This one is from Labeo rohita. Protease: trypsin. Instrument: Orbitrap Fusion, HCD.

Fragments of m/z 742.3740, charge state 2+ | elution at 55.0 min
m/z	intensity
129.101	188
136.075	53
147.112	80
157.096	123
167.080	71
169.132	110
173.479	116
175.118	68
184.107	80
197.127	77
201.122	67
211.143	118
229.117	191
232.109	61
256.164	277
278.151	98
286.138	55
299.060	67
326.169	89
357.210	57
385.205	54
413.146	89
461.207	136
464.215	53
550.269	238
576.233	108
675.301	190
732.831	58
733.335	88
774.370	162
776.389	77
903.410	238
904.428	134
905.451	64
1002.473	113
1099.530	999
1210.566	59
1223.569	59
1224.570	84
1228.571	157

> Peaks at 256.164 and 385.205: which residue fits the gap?
Observed difference: 129.041. Matching residue: glutamate (E). Residue mass: 129.043.

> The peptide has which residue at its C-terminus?
Arginine, written R.

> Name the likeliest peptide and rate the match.
GVVEPVEVVDNGDR, probability 99%

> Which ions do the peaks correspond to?
y1 at 175.118, y4 at 461.207, y5 at 576.233, y6 at 675.301, y7 at 774.370, y8 at 903.410, y9 at 1002.473, y10 at 1099.530, y10(2+) at 550.269, y11 at 1228.571, b2 at 157.096, b3 at 256.164, b4 at 385.205, y11-H2O at 1210.566, a2 at 129.101, a4 at 357.210, internal PV-CO at 169.132, internal PV at 197.127, internal VE-CO at 201.122, internal VE at 229.117, internal VEP at 326.169

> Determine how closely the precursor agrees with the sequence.
By calculation the m/z is 742.3730, which means an error of +1.4 ppm.